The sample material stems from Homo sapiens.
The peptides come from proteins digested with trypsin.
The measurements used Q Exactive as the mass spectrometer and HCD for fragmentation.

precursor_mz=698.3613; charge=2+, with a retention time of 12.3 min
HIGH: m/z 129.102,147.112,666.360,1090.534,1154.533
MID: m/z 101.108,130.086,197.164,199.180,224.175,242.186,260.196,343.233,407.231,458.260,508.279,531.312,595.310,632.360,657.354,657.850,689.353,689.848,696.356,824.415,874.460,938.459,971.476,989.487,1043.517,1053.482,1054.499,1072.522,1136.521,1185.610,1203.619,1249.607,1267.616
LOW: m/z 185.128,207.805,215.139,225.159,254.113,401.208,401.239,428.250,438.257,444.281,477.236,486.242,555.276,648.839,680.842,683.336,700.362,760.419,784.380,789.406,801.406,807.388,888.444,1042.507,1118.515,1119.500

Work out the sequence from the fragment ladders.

A neutral mass of 1394.708 Da follows from the precursor at m/z 698.3613 with charge 2+.

Start at 19.018 (water plus a proton) and follow the y series from the C-terminus:
y1 147.112: +128.094 = K
y2 260.196: +113.084 = L/I
y3 407.231: +147.035 = M(+15.99)
y4 508.279: +101.048 = T
y5 595.310: +87.031 = S
y6 696.356: +101.046 = T
y7 824.415: +128.059 = Q
y8 938.459: +114.044 = N
y9 1053.482: +115.023 = D
y10 1154.533: +101.051 = T
y11 1267.616: +113.083 = L/I
Interval from the last y ion to the full peptide (MH+): 128.10 = K

Beginning at a proton (1.007), read the b ions from the N-terminus:
b2 242.186: +241.179 = a gap consistent with K + L/I
b3 343.233: +101.047 = T
b4 458.260: +115.027 = D
b6 700.362: +242.102 = a gap consistent with N + Q
b7 801.406: +101.044 = T
b8 888.444: +87.038 = S
b9 989.487: +101.043 = T
b10 1136.521: +147.034 = M(+15.99)
b11 1249.607: +113.086 = L/I
From the final b ion to the whole peptide (MH+ minus water): 128.10 = K

We match the spectrum to KLTDNQTSTM(+15.99)IK, calculated mass 1394.708 Da. Telling L from I takes more than these masses.

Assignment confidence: secure, 99%
Annotation: 147.11 is y1, 260.20 is y2, 407.23 is y3, 508.28 is y4, 595.31 is y5, 696.36 is y6, 824.42 is y7, 938.46 is y8, 1053.48 is y9, 1154.53 is y10, 1267.62 is y11, 242.19 is b2, 343.23 is b3, 458.26 is b4, 700.36 is b6, 801.41 is b7, 401.21 is b7²⁺, 888.44 is b8, 989.49 is b9, 1136.52 is b10, 1249.61 is b11, 129.10 is y1-H2O, 130.09 is y1-NH3, 444.28 is y4-CH4SO, 531.31 is y5-CH4SO, 632.36 is y6-CH4SO, 760.42 is y7-CH4SO, 807.39 is y7-NH3, 874.46 is y8-CH4SO, 1090.53 is y10-CH4SO, 1203.62 is y11-CH4SO, 224.18 is b2-H2O, 225.16 is b2-NH3, 555.28 is b5-NH3, 683.34 is b6-NH3, 784.38 is b7-NH3, 971.48 is b9-H2O, 486.24 is b9-H2O²⁺, 1072.52 is b10-CH4SO, 1118.52 is b10-H2O, 1119.50 is b10-NH3, 1185.61 is b11-CH4SO, 101.11 is a1, 666.36 is p-CH4SO²⁺, 689.35 is p-H2O²⁺, 689.85 is p-NH3²⁺, 215.14 is internal LT